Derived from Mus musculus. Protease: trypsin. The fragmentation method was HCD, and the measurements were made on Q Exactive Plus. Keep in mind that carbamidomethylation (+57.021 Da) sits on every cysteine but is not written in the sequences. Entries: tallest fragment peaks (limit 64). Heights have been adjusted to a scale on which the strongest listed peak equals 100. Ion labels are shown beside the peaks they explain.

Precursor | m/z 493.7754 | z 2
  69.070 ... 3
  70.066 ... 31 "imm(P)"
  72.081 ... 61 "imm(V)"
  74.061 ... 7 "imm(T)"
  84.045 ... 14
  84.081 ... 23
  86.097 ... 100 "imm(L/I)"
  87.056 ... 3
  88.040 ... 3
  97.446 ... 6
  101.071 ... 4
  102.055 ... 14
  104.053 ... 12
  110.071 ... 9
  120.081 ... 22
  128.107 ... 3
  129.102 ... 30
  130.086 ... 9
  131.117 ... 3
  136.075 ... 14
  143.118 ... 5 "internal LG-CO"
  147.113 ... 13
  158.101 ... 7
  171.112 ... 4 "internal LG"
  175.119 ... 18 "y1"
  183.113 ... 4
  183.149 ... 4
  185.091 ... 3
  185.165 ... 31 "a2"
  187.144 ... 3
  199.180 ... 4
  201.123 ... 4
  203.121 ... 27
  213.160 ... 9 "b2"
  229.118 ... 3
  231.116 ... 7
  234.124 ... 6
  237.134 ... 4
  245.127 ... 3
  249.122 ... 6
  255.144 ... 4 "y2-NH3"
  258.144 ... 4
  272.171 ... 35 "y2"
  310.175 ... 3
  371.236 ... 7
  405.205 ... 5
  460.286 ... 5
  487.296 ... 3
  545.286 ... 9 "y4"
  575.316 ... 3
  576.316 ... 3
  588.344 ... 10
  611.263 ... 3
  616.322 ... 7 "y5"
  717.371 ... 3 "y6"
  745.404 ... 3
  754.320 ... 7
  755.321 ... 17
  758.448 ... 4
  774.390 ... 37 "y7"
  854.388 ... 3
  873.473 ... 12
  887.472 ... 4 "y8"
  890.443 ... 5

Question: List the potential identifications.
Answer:
1. VLGTALCPR (prob. 99%)

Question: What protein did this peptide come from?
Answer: Dystrophia myotonica WD repeat-containing protein (Dmwd, Q08274), residues 569 to 577.

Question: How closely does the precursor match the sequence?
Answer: m/z calculated: 493.7762. Resulting error: -1.7 ppm.